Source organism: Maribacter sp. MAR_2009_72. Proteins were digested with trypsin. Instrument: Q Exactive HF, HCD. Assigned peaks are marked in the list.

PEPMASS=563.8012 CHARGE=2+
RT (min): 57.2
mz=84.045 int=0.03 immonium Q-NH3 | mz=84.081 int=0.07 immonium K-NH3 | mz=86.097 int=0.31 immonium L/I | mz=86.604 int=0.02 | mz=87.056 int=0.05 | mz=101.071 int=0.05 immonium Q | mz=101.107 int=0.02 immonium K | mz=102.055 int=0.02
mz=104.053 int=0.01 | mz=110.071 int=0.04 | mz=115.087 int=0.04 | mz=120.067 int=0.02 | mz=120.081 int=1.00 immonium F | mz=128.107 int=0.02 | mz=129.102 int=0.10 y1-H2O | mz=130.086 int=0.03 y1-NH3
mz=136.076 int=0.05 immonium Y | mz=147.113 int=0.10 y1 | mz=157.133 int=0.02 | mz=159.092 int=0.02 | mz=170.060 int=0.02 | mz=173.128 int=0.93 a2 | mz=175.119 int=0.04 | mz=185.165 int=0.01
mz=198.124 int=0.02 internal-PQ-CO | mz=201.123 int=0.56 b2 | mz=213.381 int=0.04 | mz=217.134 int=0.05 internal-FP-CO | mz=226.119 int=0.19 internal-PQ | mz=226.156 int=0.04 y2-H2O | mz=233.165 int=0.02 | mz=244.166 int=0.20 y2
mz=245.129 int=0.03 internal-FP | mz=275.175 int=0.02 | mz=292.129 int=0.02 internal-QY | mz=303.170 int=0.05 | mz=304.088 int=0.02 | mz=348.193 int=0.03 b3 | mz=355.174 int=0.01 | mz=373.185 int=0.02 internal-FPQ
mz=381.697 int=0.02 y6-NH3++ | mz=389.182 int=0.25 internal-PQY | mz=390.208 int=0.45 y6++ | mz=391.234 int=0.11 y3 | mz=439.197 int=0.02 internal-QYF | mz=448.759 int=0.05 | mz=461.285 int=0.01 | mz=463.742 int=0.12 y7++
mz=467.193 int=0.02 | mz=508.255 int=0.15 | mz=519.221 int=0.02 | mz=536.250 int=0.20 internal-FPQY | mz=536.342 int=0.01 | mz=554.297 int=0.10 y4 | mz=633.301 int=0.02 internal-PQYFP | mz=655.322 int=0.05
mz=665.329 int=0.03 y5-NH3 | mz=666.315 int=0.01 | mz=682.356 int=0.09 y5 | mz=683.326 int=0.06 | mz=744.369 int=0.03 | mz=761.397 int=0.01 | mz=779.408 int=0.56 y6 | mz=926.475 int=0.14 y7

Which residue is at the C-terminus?
Lysine, symbol K.

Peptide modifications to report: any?
Nope.

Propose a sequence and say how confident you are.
{"SLFPQYFPK": 0.99}

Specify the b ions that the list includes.
b2 and b3.

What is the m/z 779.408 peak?
m/z 779.408 corresponds to y6, i.e. the last 6 residues (PQYFPK), charge 1+.